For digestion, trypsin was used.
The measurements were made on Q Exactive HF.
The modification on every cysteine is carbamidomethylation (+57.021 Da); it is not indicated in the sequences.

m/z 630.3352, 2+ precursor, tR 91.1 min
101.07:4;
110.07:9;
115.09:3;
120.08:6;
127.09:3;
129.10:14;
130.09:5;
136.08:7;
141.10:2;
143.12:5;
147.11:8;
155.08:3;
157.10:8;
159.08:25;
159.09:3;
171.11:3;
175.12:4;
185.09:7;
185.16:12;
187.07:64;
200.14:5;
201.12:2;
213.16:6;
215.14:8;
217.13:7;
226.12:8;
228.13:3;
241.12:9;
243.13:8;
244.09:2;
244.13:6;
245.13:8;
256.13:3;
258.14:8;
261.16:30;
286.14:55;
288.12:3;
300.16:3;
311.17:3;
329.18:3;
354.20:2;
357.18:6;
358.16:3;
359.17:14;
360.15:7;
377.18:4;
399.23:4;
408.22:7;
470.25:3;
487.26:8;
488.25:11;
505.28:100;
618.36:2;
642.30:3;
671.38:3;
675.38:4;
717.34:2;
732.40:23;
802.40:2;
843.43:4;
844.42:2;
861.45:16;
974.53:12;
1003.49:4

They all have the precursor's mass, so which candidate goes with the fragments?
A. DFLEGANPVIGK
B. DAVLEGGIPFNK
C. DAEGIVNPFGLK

B.

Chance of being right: 99%
Peaks accounted for:
147.11 y1
261.16 y2
408.22 y3
505.28 y4
618.36 y5
675.38 y6
732.40 y7
861.45 y8
974.53 y9
187.07 b2
286.14 b3
399.23 b4
642.30 b7
129.10 y1-H2O
130.09 y1-NH3
244.13 y2-NH3
487.26 y4-H2O
488.25 y4-NH3
843.43 y8-H2O
844.42 y8-NH3
159.08 a2
258.14 a3
143.12 int(AV-CO)
171.11 int(AV)
185.16 int(VL-CO)
213.16 int(VL)
215.14 int(LE-CO)
217.13 int(PF-CO)
228.13 int(GGI)
243.13 int(LE)
244.09 int(EGG)
245.13 int(PF)
300.16 int(LEG)
357.18 int(LEGG)
359.17 int(PFN)
120.08 imm F